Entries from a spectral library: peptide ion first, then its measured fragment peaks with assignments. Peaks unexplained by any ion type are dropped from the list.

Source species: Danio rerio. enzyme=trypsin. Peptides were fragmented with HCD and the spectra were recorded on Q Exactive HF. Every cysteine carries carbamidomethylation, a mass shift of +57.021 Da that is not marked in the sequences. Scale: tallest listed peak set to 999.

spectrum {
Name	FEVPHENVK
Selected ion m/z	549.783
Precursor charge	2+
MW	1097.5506
peak	mass/charge	Height	assignment
1	110.07	50	imm(H)
2	120.08	351	imm(F)
3	129.10	140	y1-H2O
4	130.09	67	y1-NH3
5	147.11	103	y1
6	235.12	78	int. PH
7	249.12	487	a2
8	277.12	999	b2
9	313.67	89	y5²⁺
10	360.22	49	y3
11	362.19	322	y6²⁺
12	376.19	45	b3
13	411.73	74	y7²⁺
14	478.21	49	int. PHEN
15	489.27	119	y4
16	577.27	175	int. PHENV
17	626.33	155	y5
18	705.37	53	y6-H2O
19	723.38	879	y6
20	822.45	134	y7
21	951.49	44	y8
}
Reliability: confident

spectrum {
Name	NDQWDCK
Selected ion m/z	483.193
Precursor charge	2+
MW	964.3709
peak	mass/charge	Height	assignment
1	129.10	999	y1-H2O
2	130.09	522	y1-NH3
3	147.11	971	y1
4	202.08	261	a2
5	230.08	353	b2
6	307.14	841	y2
7	422.17	416	y3
8	608.24	467	y4
9	719.29	241	y5-NH3
10	736.32	137	y5
}
Reliability: confident

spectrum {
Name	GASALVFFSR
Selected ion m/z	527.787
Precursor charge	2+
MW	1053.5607
peak	mass/charge	Height	assignment
1	120.08	112	imm(F)
2	129.07	168	b2
3	131.08	38	int. AS-CO
4	157.13	30	int. AL-CO
5	159.08	94	int. AS
6	175.12	107	y1
7	185.13	61	int. AL
8	185.16	96	int. LV-CO
9	198.09	312	b3-H2O
10	213.16	69	int. LV
11	216.10	145	b3
12	245.12	62	y2-NH3
13	254.15	67	int. SAL-H2O
14	259.14	34	a4
15	262.15	89	y2
16	269.12	290	b4-H2O
17	272.16	116	int. SAL
18	287.13	144	b4
19	372.22	72	a5
20	382.21	47	b5-H2O
21	392.19	59	y3-NH3
22	400.22	95	b5
23	409.22	159	y3
24	539.26	36	y4-NH3
25	556.29	760	y4
26	638.33	26	y5-NH3
27	655.36	999	y5
28	768.44	590	y6
29	839.48	193	y7
30	926.51	185	y8
}
Reliability: confident